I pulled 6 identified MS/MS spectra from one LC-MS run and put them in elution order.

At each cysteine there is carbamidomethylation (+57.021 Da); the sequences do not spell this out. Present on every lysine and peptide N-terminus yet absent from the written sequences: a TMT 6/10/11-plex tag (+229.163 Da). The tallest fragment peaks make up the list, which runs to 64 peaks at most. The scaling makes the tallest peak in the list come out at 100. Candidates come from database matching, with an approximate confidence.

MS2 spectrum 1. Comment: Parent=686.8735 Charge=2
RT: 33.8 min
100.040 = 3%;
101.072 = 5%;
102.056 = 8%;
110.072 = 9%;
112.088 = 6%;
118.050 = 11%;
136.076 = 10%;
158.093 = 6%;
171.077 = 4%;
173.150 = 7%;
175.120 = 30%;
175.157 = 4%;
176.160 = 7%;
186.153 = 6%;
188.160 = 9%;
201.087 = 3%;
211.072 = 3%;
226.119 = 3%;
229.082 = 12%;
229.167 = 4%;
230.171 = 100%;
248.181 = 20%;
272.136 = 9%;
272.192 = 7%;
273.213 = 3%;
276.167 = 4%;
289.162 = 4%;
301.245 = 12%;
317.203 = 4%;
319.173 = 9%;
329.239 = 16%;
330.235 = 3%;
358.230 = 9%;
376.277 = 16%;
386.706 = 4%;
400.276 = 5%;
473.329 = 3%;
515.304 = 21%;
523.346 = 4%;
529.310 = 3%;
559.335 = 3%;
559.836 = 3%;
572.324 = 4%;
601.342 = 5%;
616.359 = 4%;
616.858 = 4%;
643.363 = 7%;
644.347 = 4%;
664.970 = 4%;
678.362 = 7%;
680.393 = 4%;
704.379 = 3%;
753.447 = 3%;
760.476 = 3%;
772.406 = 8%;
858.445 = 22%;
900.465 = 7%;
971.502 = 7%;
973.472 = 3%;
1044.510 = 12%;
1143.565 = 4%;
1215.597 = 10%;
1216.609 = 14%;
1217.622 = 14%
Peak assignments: 101.072 is immonium Q; 102.056 is immonium E; 112.088 is immonium R-NH3; 158.093 is y1-NH3; 175.120 is y1; 230.171 is cleaved tag; 272.136 is y2-NH3; 289.162 is y2; 301.245 is a1; 329.239 is b1; 400.276 is b2; 515.304 is b3; 572.324 is b4; 601.342 is y5; 643.363 is b5; 678.362 is precursor-NH3²⁺; 772.406 is b6; 858.445 is y8; 900.465 is b7; 971.502 is b8; 973.472 is y9; 1044.510 is y10
Candidate peptides:
#1 VADGAEQAINR, 99%
Source protein: HEAT repeat-containing protein 1 (HEATR1, I3KSE2) | Species: Oreochromis niloticus | Neutral mass: 1371.732 Da

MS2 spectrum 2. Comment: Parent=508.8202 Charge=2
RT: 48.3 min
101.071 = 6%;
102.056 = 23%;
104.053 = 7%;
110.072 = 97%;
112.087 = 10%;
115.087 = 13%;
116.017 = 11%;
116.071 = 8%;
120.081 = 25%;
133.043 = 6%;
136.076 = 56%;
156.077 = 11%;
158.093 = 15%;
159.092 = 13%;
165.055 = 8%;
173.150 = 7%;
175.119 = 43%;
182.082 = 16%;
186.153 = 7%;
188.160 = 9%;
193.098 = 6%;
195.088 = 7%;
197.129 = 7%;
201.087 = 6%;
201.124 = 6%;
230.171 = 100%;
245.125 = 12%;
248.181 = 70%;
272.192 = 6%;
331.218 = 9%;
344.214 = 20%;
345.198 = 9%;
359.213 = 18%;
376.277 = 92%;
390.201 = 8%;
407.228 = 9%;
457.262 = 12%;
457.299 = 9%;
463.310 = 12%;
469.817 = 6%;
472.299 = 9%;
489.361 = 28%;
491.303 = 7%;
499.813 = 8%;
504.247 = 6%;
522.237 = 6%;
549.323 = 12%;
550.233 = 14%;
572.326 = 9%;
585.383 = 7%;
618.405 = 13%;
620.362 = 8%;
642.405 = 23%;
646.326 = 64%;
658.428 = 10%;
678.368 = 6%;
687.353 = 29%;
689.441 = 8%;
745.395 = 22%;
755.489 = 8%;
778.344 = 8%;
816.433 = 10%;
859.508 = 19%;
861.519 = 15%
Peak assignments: 102.056 is immonium E; 112.087 is immonium R-NH3; 158.093 is y1-NH3; 175.119 is y1; 230.171 is cleaved tag; 245.125 is y2-NH3; 331.218 is a1; 359.213 is b1; 472.299 is b2; 499.813 is precursor-H2O²⁺; 585.383 is b3; 642.405 is b4; 658.428 is y6; 755.489 is b5
Candidate peptides:
#1 ELLGISR, 90%
Source protein: FGFR1 oncogene partner 2 (FGFR1OP2, I3K1H6) | Species: Oreochromis niloticus | Neutral mass: 1015.626 Da

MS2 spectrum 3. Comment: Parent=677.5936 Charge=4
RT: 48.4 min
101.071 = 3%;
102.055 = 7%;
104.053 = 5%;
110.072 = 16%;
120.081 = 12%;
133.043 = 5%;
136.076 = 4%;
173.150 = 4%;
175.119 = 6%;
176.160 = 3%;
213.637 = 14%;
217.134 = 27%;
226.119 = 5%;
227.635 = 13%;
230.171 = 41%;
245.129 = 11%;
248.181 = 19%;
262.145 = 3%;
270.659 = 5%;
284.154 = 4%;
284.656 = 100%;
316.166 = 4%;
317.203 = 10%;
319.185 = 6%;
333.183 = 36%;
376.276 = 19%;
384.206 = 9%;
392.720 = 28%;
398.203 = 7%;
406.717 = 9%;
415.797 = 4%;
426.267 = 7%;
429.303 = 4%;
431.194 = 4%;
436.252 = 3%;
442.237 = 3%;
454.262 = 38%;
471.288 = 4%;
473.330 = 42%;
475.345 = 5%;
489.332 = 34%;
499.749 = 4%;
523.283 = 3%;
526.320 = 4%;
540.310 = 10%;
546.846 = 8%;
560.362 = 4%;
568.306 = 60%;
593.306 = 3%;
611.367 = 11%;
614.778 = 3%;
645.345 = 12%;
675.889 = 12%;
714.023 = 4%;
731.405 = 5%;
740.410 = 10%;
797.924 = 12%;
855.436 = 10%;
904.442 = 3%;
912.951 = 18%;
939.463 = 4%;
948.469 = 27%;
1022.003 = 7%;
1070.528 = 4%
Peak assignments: 102.055 is immonium E; 110.072 is immonium H; 120.081 is immonium F; 217.134 is int. PF-CO; 227.635 is b2²⁺; 230.171 is cleaved tag; 245.129 is int. PF; 284.656 is b3²⁺; 316.166 is int. PFA; 317.203 is b1; 333.183 is b4²⁺; 376.276 is y1; 398.203 is b5-NH3²⁺; 406.717 is b5²⁺; 415.797 is y3²⁺; 426.267 is a2; 431.194 is int. PFAD; 436.252 is b2-H2O; 442.237 is b6²⁺; 454.262 is b2; 473.330 is y2; 489.332 is y4²⁺; 499.749 is b7²⁺; 540.310 is a3; 546.846 is y5²⁺; 568.306 is b3; 611.367 is y6²⁺; 614.778 is b9²⁺; 675.889 is y7²⁺; 714.023 is y14³⁺; 731.405 is y8-H2O²⁺; 740.410 is y8²⁺; 797.924 is y9²⁺; 855.436 is y10²⁺; 904.442 is y11-NH3²⁺; 912.951 is y11²⁺; 939.463 is y12-H2O²⁺; 948.469 is y12²⁺; 1022.003 is y13²⁺; 1070.528 is y14²⁺
Candidate peptides:
#1 SHNPFADDDEEEDFKPK, 99%
Source protein: Synaptosomal-associated protein 29 (SNAP29, A0A669EFW2) | Species: Oreochromis niloticus | Neutral mass: 2706.345 Da

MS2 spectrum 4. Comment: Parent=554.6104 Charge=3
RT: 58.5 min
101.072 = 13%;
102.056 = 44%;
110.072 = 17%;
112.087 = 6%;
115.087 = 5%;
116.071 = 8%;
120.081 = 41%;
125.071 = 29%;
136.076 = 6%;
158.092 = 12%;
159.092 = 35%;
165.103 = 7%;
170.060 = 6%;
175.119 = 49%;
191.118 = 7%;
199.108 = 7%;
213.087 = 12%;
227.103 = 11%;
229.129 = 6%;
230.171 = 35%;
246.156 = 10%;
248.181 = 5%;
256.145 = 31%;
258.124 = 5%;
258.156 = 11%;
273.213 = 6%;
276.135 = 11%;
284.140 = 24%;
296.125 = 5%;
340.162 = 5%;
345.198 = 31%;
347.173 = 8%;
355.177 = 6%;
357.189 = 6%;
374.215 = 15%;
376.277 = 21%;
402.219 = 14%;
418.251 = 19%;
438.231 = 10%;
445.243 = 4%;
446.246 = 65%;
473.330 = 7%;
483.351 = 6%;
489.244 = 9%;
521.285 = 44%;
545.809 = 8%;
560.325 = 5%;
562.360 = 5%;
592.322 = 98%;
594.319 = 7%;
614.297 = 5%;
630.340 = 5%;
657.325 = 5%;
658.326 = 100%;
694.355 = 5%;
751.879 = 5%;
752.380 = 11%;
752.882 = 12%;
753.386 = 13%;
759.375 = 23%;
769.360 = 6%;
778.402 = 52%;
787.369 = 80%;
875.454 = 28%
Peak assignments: 101.072 is immonium Q; 102.056 is immonium E; 112.087 is immonium R-NH3; 120.081 is immonium F; 158.092 is y1-NH3; 159.092 is immonium W; 175.119 is y1; 199.108 is int. TP; 213.087 is int. PD; 227.103 is int. EP; 229.129 is y2-NH3; 230.171 is cleaved tag; 246.156 is y2; 256.145 is int. PW-CO; 258.124 is int. WA; 276.135 is int. FQ; 284.140 is int. PW; 345.198 is b1; 347.173 is int. AFQ; 355.177 is int. PWA; 357.189 is y3-NH3; 374.215 is y3; 418.251 is a2; 438.231 is y7²⁺; 446.246 is b2; 521.285 is y4; 592.322 is y5; 658.326 is b4; 759.375 is a5; 769.360 is b5-H2O; 778.402 is y6; 787.369 is b5; 875.454 is y7
Candidate peptides:
#1 DTPDEPWAFQAR, 99%
Source protein: Staphylococcal nuclease domain-containing protein (SND1, A0A669EM35) | Species: Oreochromis niloticus | Neutral mass: 1660.809 Da

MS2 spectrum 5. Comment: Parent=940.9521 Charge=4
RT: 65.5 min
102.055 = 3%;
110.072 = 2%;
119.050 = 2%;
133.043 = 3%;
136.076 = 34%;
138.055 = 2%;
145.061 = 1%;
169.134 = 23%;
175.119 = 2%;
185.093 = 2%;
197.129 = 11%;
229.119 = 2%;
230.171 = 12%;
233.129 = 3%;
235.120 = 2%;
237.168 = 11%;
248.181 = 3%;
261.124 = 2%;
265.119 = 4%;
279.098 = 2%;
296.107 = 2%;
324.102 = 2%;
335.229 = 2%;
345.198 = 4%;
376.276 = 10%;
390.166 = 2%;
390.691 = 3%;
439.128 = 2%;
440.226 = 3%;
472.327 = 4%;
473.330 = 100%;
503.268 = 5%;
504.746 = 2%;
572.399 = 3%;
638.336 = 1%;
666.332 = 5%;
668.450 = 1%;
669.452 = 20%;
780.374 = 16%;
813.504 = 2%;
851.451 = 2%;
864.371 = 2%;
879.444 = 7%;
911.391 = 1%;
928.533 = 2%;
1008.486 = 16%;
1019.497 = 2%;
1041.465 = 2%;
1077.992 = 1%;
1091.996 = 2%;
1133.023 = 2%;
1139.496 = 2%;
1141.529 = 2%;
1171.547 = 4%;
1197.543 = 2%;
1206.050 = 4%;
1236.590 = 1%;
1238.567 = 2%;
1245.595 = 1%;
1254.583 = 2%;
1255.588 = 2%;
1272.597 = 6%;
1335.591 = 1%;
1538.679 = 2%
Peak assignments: 102.055 is immonium E; 110.072 is immonium H; 133.043 is immonium C(cam); 136.076 is immonium Y; 145.061 is int. GS; 169.134 is int. PV-CO; 185.093 is int. SP; 197.129 is int. PV; 229.119 is int. VE; 230.171 is cleaved tag; 233.129 is int. PY-CO; 235.120 is int. PH; 237.168 is y2²⁺; 261.124 is int. PY; 265.119 is int. TY; 279.098 is int. YD; 296.107 is int. CY-CO; 324.102 is int. CY; 335.229 is y4²⁺; 345.198 is b1; 376.276 is y1; 390.166 is int. PYE; 439.128 is int. CYD; 473.330 is y2; 503.268 is b3; 572.399 is y3; 638.336 is a4; 666.332 is b4; 669.452 is y4; 780.374 is b5; 813.504 is y6; 851.451 is a6; 879.444 is b6; 928.533 is y7; 1008.486 is b7; 1041.465 is b16²⁺; 1091.996 is b17²⁺; 1133.023 is b18-NH3²⁺; 1141.529 is b18²⁺; 1171.547 is b8; 1197.543 is b19-NH3²⁺; 1206.050 is b19²⁺; 1236.590 is y20-NH3²⁺; 1254.583 is b9-H2O; 1255.588 is b20²⁺; 1272.597 is b9; 1335.591 is b21²⁺
Candidate peptides:
#1 DGTYNVEYTPYEEGPHTVEVCYDGSPVPK, 99%
Source protein: Filamin A (flna, I3KN85) | Species: Oreochromis niloticus | Neutral mass: 3759.779 Da

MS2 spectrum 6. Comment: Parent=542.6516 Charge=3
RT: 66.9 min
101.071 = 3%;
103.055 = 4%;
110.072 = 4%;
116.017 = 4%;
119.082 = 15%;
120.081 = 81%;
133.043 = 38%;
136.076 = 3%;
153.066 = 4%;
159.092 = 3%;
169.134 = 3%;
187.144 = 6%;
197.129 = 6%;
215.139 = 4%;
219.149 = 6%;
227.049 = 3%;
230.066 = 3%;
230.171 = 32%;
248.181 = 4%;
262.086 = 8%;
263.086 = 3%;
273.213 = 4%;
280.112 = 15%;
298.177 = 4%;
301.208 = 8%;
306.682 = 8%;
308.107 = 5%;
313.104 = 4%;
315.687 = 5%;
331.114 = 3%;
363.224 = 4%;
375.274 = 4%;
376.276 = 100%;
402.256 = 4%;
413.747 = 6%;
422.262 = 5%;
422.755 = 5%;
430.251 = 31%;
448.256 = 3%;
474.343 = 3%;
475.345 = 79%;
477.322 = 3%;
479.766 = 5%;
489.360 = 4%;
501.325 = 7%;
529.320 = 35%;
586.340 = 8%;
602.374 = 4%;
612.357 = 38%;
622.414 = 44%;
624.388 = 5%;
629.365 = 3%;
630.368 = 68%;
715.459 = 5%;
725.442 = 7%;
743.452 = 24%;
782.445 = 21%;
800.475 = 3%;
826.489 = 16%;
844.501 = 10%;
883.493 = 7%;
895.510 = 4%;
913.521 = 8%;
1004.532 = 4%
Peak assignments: 120.081 is immonium F; 133.043 is immonium C(cam); 187.144 is int. TL-CO; 197.129 is int. TL-H2O; 215.139 is int. TL; 230.171 is cleaved tag; 262.086 is int. TC; 273.213 is a1; 280.112 is int. CF-CO; 301.208 is b1; 308.107 is int. CF; 376.276 is y1; 402.256 is a2; 430.251 is b2; 475.345 is y2; 501.325 is a3; 529.320 is b3; 602.374 is a4; 612.357 is b4-H2O; 622.414 is y3; 630.368 is b4; 715.459 is a5; 725.442 is b5-H2O; 743.452 is b5; 782.445 is y4; 826.489 is b6-H2O; 844.501 is b6; 883.493 is y5; 1004.532 is b7
Candidate peptides:
#1 AEVTLTCFVK, 99%
Neutral mass: 1624.933 Da

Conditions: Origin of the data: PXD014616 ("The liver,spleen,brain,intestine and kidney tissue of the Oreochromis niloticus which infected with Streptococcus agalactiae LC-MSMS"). The analysed material came from Oreochromis niloticus niloticus. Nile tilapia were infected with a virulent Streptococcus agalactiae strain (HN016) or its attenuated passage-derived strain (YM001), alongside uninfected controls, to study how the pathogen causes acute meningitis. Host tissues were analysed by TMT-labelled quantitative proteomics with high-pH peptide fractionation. Conditions of this sample: fraction: 5. Digestion enzyme: trypsin. Instrument: Q Exactive, HCD.